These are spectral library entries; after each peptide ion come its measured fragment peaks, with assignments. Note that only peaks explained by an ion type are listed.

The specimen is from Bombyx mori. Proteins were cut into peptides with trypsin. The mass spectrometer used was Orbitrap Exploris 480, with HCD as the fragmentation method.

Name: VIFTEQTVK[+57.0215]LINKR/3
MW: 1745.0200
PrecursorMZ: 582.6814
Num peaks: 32
175.119 22 y1
185.165 100 a2
213.160 28 b2
221.129 10 int FT-CO
233.165 7 int IF-CO
240.098 4 int EQ-H2O
249.124 10 int FT
258.109 4 int EQ
261.160 6 int IF
303.215 4 y2
341.144 4 int TEQ-H2O
359.157 5 int TEQ
417.257 10 y3
514.834 3 y8 2+
530.342 11 y4
569.857 4 y9-H2O 2+
570.354 10 y9-NH3 2+
578.862 4 y9 2+
634.382 5 y10-H2O 2+
634.880 5 y10-H2O 2+ isotope
643.423 23 y5
685.399 4 y11-NH3 2+
693.910 15 y11 2+
758.442 5 y12-H2O 2+
758.932 6 y12-NH3 2+
767.442 23 y12 2+
767.943 32 y12 2+ isotope
828.542 28 y6
927.610 18 y7
1028.659 20 y8
1156.728 8 y9
1285.757 6 y10
ID confidence: highly likely

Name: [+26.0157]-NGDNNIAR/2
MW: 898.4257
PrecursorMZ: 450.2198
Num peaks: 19
112.087 11 R-NH3 immonium
113.071 47 a1
141.066 10 b1
158.093 19 y1-NH3
170.095 23 a2
175.119 100 y1
181.061 14 b2-NH3
198.087 19 b2
229.130 12 y2-NH3
246.157 77 y2
296.090 12 b3-NH3
313.115 13 b3
359.240 35 y3
473.284 42 y4
570.300 22 y5-NH3
587.329 68 y5
685.329 7 y6-NH3
702.360 31 y6
759.375 25 y7
ID confidence: highly likely